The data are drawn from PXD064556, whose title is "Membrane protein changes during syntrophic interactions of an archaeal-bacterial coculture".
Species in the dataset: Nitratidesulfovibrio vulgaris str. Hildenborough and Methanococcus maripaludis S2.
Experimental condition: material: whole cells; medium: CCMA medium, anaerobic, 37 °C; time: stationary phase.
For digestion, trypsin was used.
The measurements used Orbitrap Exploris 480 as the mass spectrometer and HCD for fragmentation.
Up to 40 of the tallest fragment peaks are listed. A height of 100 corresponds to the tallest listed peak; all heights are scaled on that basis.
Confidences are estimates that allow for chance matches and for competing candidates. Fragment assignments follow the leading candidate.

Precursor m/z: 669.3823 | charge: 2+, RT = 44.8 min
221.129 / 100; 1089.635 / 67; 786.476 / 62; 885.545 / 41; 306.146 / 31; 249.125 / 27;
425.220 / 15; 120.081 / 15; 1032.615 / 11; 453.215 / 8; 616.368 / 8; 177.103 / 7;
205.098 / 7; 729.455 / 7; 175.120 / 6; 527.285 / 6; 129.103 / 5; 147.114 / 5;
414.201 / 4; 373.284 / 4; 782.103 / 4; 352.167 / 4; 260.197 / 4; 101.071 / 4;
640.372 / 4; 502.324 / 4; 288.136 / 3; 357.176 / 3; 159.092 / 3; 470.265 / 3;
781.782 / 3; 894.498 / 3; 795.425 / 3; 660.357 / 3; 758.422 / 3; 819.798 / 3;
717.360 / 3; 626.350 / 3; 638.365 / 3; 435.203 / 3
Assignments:
147.114 y1 +K
260.197 y2 +L
373.284 y3 +L
502.324 y4 +E
616.368 y5 +N
729.455 y6 +L
786.476 y7 +G
885.545 y8 +V
1032.615 y9 +F
1089.635 y10 +G
249.125 b2 +TF
306.146 b3 +G
453.215 b4 +F
129.103 y1-H2O
288.136 b3-H2O
435.203 b4-H2O
221.129 a2
425.220 a4
177.103 FG-CO internal
205.098 FG internal
352.167 FGF internal
357.176 LNE internal
414.201 GLNE internal
470.265 LNEL internal
120.081 imm(F)
Proposed peptide: TFGFVGLNELLK
Assignment confidence: 99%
Modified residues: none
Monoisotopic mass: 1336.7391 Da
Precursor mass error: +8.2 ppm
Matched intensity: 90%
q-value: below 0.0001
From protein: Anaerobic Ribonucleoside-triphosphate reductase (nrdD, Q6M0P2)
Position in protein: 548-559